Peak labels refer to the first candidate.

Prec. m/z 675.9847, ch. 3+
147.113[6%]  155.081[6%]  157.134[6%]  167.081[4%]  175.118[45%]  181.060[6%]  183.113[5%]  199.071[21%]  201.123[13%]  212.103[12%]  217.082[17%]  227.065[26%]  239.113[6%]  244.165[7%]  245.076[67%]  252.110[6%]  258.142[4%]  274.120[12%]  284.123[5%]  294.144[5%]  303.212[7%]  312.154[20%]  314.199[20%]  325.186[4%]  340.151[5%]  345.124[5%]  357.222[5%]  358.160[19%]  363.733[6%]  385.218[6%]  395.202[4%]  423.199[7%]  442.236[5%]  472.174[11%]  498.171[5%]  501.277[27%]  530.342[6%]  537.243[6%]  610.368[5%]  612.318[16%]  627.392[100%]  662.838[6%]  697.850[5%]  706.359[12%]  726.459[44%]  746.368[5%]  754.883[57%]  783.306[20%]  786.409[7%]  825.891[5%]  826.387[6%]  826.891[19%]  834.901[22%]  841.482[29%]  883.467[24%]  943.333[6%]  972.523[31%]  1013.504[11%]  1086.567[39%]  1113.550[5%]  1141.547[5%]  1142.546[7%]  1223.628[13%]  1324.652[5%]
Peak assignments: 175.118 (y1+ +R); 303.212 (y2+ +K); 530.342 (y4+ +NI); 627.392 (y5+ +P); 314.199 (y5++); 726.459 (y6+ +V); 363.733 (y6++); 841.482 (y7+ +D); 972.523 (y8+ +M); 1086.567 (y9+ +N); 1223.628 (y10+ +H); 612.318 (y10++); 662.838 (y11++ +T); 706.359 (y12++ +S); 754.883 (y13++ +P); 834.901 (y14++ +C[Carbamidomethyl]); 245.076 (b2+ +ED); 358.160 (b3+ +I); 610.368 (y5-NH3+); 697.850 (y12-NH3++); 746.368 (y13-NH3++); 825.891 (y14-H2O++); 826.387 (y14-NH3++); 227.065 (b2-H2O+); 340.151 (b3-H2O+); 217.082 (a2+); 212.103 (PN internal); 239.113 (TH internal); 252.110 (HN internal); 274.120 (IC[Carbamidomethyl] internal); 312.154 (DVP internal); 325.186 (PNI internal); 345.124 (C[Carbamidomethyl]PS internal); 423.199 (PSTH internal); 498.171 (HNMD internal); 537.243 (PSTHN internal)
Top candidate: EDIC[Carbamidomethyl]PSTHNMDVPNIKR [0.99]
Modified residues: carbamidomethylation on C4; Formula: C83H136N26O29S2; Calculated mass: 2024.9408 Da; Precursor mass error: -4.2 ppm; Bond coverage: 14 of 16; Residues the ladder does not order: E1-D2, N14-I15
Likely interfering peptide: REVPGLSGSEEPGEVPQTR (3+, m/z 675.34): 385.218 (b3+); 501.277 (y4+); 786.409 (y7+); 1141.547 (b11+)

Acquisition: Sample organism: Homo sapiens. Conditions of this sample: clinical group: rheumatoid arthritis; material: CD14+ monocytes; treatment: tocilizumab; time: 4 months; method: LC-MS/MS Q Exactive. Fragmentation = HCD.